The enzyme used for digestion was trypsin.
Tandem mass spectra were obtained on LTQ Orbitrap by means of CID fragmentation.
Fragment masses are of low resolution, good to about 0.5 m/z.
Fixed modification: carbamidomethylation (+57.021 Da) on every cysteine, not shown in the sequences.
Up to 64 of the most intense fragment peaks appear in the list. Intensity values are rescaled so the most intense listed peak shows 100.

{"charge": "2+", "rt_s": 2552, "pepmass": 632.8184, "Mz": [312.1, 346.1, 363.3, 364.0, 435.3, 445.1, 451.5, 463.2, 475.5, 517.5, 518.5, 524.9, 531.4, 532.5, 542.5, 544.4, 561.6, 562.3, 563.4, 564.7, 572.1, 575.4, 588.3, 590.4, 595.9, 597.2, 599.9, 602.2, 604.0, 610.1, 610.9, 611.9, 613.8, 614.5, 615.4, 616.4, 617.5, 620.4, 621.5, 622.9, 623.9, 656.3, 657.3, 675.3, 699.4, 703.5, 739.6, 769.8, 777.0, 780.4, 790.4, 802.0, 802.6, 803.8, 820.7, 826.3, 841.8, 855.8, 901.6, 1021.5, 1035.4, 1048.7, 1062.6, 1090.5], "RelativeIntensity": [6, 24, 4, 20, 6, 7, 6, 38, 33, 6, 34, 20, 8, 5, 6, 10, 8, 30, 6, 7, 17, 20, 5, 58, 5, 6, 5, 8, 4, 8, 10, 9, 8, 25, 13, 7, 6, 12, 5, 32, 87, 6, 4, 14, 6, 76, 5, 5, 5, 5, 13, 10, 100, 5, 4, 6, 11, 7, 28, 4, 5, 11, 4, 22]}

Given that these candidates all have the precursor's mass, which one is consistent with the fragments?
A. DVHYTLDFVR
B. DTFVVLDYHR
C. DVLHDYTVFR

DTFVVLDYHR (B).

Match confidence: 99%
Identified fragments:
312.1 y2+
475.5 y3+
590.4 y4+
703.5 y5+
802.6 y6+
901.6 y7+
451.5 y7++
1048.7 y8+
524.9 y8++
575.4 y9++
364.0 b3+
463.2 b4+
562.3 b5+
675.3 b6+
790.4 b7+
1090.5 b9+
346.1 b3-H2O+
445.1 b4-H2O+
544.4 b5-H2O+
435.3 a4+
1062.6 a9+
623.9 precursor-H2O++
563.4 b5+ isotope
803.8 y6+ isotope